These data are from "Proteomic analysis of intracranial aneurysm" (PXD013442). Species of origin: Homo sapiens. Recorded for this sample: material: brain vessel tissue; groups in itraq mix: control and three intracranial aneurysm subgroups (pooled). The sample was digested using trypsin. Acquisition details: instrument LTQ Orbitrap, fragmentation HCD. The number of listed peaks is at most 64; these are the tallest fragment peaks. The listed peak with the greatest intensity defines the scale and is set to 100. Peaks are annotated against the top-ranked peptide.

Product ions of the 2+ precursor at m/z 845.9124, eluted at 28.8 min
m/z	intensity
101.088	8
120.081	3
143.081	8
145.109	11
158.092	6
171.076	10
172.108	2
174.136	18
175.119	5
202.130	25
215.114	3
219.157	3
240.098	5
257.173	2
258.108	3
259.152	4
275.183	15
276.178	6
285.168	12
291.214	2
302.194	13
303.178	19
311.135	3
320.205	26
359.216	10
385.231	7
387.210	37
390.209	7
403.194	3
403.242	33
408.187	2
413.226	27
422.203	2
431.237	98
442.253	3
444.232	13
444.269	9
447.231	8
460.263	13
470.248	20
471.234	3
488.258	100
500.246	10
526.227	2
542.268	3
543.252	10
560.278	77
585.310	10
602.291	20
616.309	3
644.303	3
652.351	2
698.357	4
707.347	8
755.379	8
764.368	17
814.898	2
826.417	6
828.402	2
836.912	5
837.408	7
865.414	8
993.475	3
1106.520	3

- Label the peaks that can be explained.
  * 175.119 = y1 +R
* 390.209 = y4 +SAG
* 447.231 = y5 +G
* 560.278 = y6 +P[Oxidation]
* 707.347 = y7 +F
* 764.368 = y8 +G
* 865.414 = y9 +T
* 993.475 = y11 +GA
* 1106.520 = y12 +P[Oxidation]
* 602.291 = y13^2 +P
* 202.130 = b1 +[iTRAQ4plex]-G
* 303.178 = b2 +T
* 431.237 = b3 +Q
* 488.258 = b4 +G
* 585.310 = b5 +P
* 698.357 = b6 +P[Oxidation]
* 755.379 = b7 +G
* 826.417 = b8 +A
* 158.092 = y1-NH3
* 215.114 = y2-NH3
* 542.268 = y6-H2O
* 543.252 = y6-NH3
* 285.168 = b2-H2O
* 413.226 = b3-H2O
* 470.248 = b4-H2O
* 471.234 = b4-NH3
* 174.136 = a1
* 275.183 = a2
* 403.242 = a3
* 460.263 = a4
* 836.912 = prec-H2O^2
* 837.408 = prec-NH3^2
* 143.081 = P[Oxidation]G-CO internal
* 171.076 = P[Oxidation]G internal
* 240.098 = P[Oxidation]GS-H2O internal
* 258.108 = P[Oxidation]GS internal
* 120.081 = imm F
* 145.109 = tag ion

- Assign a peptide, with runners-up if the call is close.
  [iTRAQ4plex]-GTQGPP[Oxidation]GATGFP[Oxidation]GSAGR, fairly high

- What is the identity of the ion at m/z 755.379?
  m/z 755.379 corresponds to b7, i.e. the first 7 residues (GTQGPPG), charge 1+.

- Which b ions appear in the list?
  b1, b2, b3, b4, b5, b6, b7 and b8.

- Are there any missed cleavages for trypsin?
  Zero.

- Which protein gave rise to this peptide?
  Collagen alpha-2(V) chain (COL5A2, P05997), residues 900 to 916.